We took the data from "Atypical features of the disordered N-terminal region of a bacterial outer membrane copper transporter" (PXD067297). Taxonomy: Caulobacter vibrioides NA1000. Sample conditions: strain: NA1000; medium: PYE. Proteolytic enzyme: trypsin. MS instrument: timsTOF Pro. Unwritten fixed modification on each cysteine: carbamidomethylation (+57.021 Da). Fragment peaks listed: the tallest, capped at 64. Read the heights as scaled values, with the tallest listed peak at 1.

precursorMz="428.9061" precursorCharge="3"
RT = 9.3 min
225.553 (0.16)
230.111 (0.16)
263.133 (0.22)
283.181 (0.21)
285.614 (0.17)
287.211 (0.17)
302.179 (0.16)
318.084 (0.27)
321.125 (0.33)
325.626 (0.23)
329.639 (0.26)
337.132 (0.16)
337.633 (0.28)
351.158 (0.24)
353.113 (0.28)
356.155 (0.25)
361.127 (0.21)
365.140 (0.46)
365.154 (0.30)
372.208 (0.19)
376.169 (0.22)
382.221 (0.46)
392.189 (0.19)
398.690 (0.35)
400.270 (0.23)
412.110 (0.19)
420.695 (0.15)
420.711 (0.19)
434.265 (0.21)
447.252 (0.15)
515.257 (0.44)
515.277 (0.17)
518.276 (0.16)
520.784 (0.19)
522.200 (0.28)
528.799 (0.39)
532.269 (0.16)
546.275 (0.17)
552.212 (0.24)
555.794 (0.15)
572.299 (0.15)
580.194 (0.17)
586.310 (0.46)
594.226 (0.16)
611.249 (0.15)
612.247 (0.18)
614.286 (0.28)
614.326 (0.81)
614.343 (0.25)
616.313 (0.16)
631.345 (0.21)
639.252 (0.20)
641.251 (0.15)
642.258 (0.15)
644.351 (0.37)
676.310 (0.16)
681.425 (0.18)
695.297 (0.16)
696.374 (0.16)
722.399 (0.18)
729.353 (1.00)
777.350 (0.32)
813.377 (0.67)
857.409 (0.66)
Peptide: LDETQAARKPR - 90%
Calculated mass: 1283.6946 Da; Precursor error: +1.5 ppm; Explained intensity: 14%; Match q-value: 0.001; Protein match: Probable glycine dehydrogenase (decarboxylating) subunit 2 (gcvPB, Q9A354); Position in protein: 500-510; Taxon: Caulobacter vibrioides; Observed mass: 1283.696 Da; Stretches of unproven order: E3-A7, K9-P10
Interpreted peaks:
400.27,y3
528.80,y9++
586.31,y10++
729.35,b7
555.79,b10++
681.43,y6-NH3